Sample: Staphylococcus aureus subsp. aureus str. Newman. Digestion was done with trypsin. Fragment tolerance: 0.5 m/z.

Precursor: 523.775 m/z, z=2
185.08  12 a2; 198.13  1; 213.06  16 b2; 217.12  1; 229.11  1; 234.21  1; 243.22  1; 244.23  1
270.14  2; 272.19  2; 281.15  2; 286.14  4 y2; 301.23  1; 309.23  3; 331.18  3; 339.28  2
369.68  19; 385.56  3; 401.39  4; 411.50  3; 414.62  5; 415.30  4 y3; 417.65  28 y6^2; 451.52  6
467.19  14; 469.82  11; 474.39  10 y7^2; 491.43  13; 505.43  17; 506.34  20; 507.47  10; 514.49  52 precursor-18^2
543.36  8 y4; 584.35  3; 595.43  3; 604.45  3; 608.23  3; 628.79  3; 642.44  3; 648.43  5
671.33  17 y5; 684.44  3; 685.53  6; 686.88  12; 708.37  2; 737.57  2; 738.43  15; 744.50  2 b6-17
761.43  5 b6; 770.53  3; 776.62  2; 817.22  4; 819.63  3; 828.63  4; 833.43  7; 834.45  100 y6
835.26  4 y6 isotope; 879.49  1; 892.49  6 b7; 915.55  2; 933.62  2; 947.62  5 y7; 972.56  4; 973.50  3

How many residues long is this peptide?
It has 8 residues.

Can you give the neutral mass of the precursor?
Computed: 1045.535 Da. Method: (m/z − 1.00728) × 2.

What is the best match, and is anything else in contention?
VLYQQEMK[Label:13C(6)15N(2)]
Confidence: 99%